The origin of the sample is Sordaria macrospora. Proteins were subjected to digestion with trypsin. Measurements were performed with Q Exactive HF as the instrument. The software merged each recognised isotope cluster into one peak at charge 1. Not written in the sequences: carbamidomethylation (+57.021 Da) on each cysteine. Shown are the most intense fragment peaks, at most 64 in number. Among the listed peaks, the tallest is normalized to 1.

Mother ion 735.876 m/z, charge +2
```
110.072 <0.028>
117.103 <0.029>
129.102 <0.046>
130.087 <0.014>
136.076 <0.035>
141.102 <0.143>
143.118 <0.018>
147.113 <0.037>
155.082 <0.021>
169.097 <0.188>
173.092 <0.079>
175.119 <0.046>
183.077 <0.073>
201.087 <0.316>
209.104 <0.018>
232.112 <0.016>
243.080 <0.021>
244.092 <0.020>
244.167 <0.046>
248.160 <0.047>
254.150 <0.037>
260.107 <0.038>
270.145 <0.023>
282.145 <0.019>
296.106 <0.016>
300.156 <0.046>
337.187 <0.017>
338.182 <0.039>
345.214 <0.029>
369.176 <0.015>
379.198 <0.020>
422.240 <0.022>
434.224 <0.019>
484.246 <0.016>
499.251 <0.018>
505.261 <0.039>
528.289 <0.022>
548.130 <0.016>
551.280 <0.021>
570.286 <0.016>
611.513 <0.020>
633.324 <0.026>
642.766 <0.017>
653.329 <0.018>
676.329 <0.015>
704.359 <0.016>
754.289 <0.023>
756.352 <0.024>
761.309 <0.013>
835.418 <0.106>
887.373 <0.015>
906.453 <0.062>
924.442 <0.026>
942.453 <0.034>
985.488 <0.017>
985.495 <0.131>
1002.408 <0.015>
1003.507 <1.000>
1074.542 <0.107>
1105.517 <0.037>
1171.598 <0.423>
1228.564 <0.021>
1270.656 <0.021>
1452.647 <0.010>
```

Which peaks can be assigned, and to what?
147.113 is y1, 248.160 is y2, 434.224 is y4, 505.261 is y5, 633.324 is y6, 835.418 is y8, 906.453 is y9, 1003.507 is y10, 1074.542 is y11, 1171.598 is y12, 1270.656 is y13, 201.087 is b2, 300.156 is b3, 129.102 is y1-18, 130.087 is y1-17, 985.495 is y10-18, 183.077 is b2-18, 282.145 is b3-18, 379.198 is b4-18, 173.092 is a2, 141.102 is internal PA-28, 169.097 is internal PA, 270.145 is internal PAT, 337.187 is internal PAPA, 499.251 is internal PATTQ, 570.286 is internal PATTQA

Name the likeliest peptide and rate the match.
EAVPAPATTQAGETK
Conf.: firm, 99%

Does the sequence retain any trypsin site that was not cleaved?
No missed cleavages.

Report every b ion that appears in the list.
b2 and b3.

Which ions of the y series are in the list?
y1, y2, y4, y5, y6, y8, y9, y10, y11, y12 and y13.

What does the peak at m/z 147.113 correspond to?
The signal at m/z 147.113 corresponds to y1, namely the last residue (K), charge 1+.